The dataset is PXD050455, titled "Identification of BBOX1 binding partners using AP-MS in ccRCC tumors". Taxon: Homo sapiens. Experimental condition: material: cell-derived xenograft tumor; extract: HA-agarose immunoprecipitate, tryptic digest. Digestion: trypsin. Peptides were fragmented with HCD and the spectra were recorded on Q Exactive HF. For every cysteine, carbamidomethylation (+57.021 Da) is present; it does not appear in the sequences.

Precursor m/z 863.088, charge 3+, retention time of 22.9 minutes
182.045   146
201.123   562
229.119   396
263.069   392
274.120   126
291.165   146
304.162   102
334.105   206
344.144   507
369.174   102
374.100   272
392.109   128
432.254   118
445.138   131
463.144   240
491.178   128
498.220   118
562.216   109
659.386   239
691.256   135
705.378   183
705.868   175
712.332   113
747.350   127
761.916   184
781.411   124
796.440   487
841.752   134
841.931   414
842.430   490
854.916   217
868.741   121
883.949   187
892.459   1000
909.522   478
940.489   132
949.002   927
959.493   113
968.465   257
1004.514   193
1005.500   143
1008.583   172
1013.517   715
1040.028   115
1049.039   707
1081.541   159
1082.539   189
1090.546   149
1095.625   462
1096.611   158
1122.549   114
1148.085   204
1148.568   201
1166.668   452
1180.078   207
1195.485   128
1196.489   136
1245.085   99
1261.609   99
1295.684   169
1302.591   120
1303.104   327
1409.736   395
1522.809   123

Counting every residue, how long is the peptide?
The peptide has 22 residues.

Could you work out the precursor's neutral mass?
The expression (m/z − 1.00728) × 3 evaluates to 2586.242 Da.

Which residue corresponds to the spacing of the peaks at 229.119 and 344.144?
The match is aspartate (D): gap 115.025, residue mass 115.027.

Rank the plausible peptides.
  VEDM[+15.9949]AELTCLNEASVLHNLKER | 99%

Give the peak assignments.
201.123: a2, 229.119: b2, 263.069: DM[+15.9949] internal, 274.120: CL internal, 304.162: y2, 334.105: DM[+15.9949]A internal, 344.144: b3, 374.100: EDM[+15.9949]-H2O internal, 392.109: EDM[+15.9949] internal, 432.254: y3, 463.144: EDM[+15.9949]A internal, 491.178: b4, 498.220: b5-CH4SO, 562.216: b5, 659.386: y5, 691.256: b6, 705.378: y12++, 761.916: y13++, 796.440: y6, 841.752: precursor-CH4SO+++, 841.931: y14++, 842.430: y14++ isotope, 883.949: y15-NH3++, 892.459: y15++, 909.522: y7, 940.489: y16-NH3++, 949.002: y16++, 1004.514: y17-H2O++, 1008.583: y8, 1013.517: y17++, 1040.028: y18-H2O++, 1049.039: y18++, 1095.625: y9, 1122.549: y19++, 1166.668: y10, 1180.078: y20++, 1295.684: y11, 1409.736: y12, 1522.809: y13

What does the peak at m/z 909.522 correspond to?
Assignment for m/z 909.522: y7, i.e. the last 7 residues (LHNLKER), charge 1+.

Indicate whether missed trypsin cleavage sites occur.
The count is 1, after K20.